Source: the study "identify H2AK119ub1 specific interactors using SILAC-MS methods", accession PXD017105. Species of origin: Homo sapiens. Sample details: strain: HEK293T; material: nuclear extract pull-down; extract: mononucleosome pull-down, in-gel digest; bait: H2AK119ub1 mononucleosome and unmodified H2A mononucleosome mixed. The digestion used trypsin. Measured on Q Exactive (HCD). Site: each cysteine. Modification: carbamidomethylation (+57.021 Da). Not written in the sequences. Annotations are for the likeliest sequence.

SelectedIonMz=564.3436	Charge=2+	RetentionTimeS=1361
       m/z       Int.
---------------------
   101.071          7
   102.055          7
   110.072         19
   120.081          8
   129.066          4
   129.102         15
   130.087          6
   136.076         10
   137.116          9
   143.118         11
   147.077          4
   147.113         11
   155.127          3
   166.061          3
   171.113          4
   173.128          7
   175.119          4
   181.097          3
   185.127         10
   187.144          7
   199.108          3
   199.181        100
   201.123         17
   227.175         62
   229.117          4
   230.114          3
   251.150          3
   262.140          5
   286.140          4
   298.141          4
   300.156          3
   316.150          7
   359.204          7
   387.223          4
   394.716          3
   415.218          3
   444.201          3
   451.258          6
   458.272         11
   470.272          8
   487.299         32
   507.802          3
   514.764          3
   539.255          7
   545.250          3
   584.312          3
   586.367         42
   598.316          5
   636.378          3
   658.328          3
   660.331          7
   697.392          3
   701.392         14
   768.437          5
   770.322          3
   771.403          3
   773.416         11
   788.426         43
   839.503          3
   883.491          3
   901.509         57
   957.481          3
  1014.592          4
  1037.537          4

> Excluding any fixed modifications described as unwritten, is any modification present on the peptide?
No modifications to list.

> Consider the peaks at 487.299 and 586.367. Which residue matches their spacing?
The two peaks differ by 99.068; this matches valine (V), residue mass 99.068.

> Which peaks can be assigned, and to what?
y1 at 147.11; y4 at 487.30; y5 at 586.37; y6 at 701.39; y7 at 788.43; y7++ at 394.72; y8 at 901.51; y8++ at 451.26; y9 at 1014.59; y9++ at 507.80; b2 at 227.18; y1-H2O at 129.10; y1-NH3 at 130.09; y4-NH3 at 470.27; y7-NH3 at 771.40; y8-H2O at 883.49; a2 at 199.18; internal-IS-CO at 173.13; internal-IS at 201.12; internal-ISD-H2O at 298.14; internal-ISD at 316.15; internal-ISDV at 415.22

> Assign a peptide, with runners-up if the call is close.
IIISDVPSRK
Probability correct: 0.99

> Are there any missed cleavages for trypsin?
missed=1; after R9.

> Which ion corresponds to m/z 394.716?
m/z 394.716 is labelled y7++, which refers to the last 7 residues (SDVPSRK), charge 2+.

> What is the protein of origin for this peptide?
HMG box transcription factor BBX (BBX, Q8WY36), residues 417 to 426.

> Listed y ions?
y1, y4, y5, y6, y7, y8 and y9.